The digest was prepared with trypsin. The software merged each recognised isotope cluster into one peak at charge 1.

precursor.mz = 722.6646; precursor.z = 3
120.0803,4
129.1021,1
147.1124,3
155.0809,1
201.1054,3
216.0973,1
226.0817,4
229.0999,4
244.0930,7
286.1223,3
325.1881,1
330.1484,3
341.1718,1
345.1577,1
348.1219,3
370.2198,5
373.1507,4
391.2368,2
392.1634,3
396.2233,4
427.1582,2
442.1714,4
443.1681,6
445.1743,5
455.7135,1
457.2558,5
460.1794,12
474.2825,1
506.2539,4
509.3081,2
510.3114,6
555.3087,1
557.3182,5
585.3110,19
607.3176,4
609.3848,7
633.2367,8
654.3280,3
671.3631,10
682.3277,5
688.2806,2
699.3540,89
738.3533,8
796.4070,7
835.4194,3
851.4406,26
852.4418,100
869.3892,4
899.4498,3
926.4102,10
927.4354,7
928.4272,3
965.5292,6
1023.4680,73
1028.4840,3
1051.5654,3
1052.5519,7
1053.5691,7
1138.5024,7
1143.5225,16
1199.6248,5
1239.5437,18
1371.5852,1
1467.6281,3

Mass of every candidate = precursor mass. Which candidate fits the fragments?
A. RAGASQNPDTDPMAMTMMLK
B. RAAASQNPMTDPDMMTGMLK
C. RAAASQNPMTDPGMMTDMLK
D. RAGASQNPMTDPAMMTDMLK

Answer: C
The matched b and y ions number 2 for A, 15 for B, 18 for C and 5 for D.

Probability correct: 99%
Annotation:
129.1021 → y1-18
147.1124 → y1
155.0809 → PG internal
201.1054 → PM-28 internal
216.0973 → SQ internal
229.0999 → PM internal
286.1223 → PGM internal
330.1484 → PMT internal
341.1718 → b7-18(2+)
348.1219 → MTD internal
370.2198 → b4
391.2368 → y3
445.1743 → PMTD internal
455.7135 → b9-17(2+)
457.2558 → b5
557.3182 → a6
585.3110 → b6
607.3176 → y5
633.2367 → PGMMTD internal
671.3631 → a7
682.3277 → b7-17
699.3540 → b7
738.3533 → y6
796.4070 → b8
869.3892 → y7
899.4498 → a9
926.4102 → y8
927.4354 → b9
1023.4680 → y9
1028.4840 → b10
1138.5024 → y10
1143.5225 → b11
1239.5437 → y11
1467.6281 → y13